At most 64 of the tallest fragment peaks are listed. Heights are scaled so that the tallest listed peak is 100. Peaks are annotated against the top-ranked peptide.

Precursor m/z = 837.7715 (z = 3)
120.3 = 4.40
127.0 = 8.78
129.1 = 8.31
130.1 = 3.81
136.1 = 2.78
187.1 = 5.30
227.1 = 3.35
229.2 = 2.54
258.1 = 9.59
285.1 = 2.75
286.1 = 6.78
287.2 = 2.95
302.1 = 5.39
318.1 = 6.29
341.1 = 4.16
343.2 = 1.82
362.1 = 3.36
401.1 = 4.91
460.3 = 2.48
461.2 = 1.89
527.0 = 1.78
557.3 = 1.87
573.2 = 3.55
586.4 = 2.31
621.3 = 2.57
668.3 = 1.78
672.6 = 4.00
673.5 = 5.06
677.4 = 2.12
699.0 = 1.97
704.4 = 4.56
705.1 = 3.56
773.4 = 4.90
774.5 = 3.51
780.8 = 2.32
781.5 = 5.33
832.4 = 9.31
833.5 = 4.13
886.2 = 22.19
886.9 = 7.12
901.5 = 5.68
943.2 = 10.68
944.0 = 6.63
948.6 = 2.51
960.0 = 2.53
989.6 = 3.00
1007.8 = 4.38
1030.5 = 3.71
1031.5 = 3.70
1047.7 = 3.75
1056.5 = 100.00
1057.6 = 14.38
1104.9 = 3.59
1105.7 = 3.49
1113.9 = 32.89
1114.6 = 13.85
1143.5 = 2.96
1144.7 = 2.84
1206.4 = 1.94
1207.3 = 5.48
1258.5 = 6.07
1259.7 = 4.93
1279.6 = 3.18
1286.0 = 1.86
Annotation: 258.1 a(2); 286.1 b(2); 401.1 b(3); 557.3 y(5); 704.4 y(6); 780.8 y(13)++; 832.4 y(7); 833.5 y(7) isotope; 886.2 y(15)++; 943.2 y(16)++; 1056.5 y(18)++; 1113.9 y(19)++
Rank 1: VWDPENPLTDRQIDQFLVVAR
Conf.: 0.99
PTMs: none; Elemental formula: C113H175N31O34; Matched intensity: 49%; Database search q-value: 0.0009; Observed mass: 2510.293 Da

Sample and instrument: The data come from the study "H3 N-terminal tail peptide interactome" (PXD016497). The sample was sourced from Xenopus laevis. Sample conditions: material: egg extract; extract: biotinylated H3.3 N-terminal tail peptide pull-down, streptavidin beads. Digestion: trypsin. MS instrument: Orbitrap Fusion | fragmentation: HCD. Fragments were measured at unit resolution, so match them within 0.5 m/z.